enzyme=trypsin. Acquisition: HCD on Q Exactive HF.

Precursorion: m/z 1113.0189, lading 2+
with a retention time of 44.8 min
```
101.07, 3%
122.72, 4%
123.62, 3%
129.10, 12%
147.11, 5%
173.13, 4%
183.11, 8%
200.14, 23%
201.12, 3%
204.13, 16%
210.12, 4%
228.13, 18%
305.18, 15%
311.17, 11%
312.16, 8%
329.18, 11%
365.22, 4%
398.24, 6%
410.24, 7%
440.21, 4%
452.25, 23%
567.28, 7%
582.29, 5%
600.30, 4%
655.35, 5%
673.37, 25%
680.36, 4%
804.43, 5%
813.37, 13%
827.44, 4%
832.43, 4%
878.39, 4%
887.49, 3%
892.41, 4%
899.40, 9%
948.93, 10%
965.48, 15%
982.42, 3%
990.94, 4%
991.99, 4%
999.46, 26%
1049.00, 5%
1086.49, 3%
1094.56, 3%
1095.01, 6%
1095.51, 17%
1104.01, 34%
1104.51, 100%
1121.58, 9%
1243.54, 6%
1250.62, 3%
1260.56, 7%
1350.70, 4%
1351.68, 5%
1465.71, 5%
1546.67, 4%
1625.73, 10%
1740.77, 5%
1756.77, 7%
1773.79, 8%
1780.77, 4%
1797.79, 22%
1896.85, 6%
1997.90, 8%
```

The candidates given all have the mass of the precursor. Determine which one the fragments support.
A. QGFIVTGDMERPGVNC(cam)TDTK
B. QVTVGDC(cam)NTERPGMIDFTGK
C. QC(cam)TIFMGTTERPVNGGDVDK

Option: B; peptide: QVTVGDC(cam)NTERPGMIDFTGK. b and y ions matched: 2 for A, 26 for B and 2 for C.

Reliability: 99%
Marked peaks:
m/z 1104.51: prec-NH3 2+
m/z 1104.01: prec-H2O 2+
m/z 999.46: y18 2+
m/z 452.25: y4
m/z 200.14: a2
m/z 1797.79: y16
m/z 228.13: b2
m/z 204.13: y2
m/z 965.48: y9
m/z 305.18: y3
m/z 813.37: y14 2+
m/z 129.10: y1-H2O
m/z 329.18: b3
m/z 311.17: b3-H2O
m/z 1625.73: y14
m/z 948.93: y17 2+
m/z 1121.58: y10
m/z 899.40: y16 2+
m/z 1773.79: b16
m/z 183.11: int(VT-H2O)
m/z 312.16: b3-NH3
m/z 1997.90: y18
m/z 410.24: b4-H2O
m/z 1260.56: b11
m/z 1756.77: b16-NH3
m/z 567.28: y5
m/z 1896.85: y17
m/z 1243.54: b11-NH3
m/z 1351.68: y12
m/z 1049.00: y19 2+
m/z 1740.77: y15
m/z 1465.71: y13
m/z 582.29: b6-H2O
m/z 147.11: y1
m/z 600.30: b6
m/z 990.94: y18-NH3 2+
m/z 210.12: b2-H2O
m/z 1780.77: y16-NH3
m/z 878.39: b16-H2O 2+
m/z 680.36: y6
m/z 173.13: int(VT-CO)
m/z 1250.62: y11
m/z 101.07: a1
m/z 201.12: int(VT)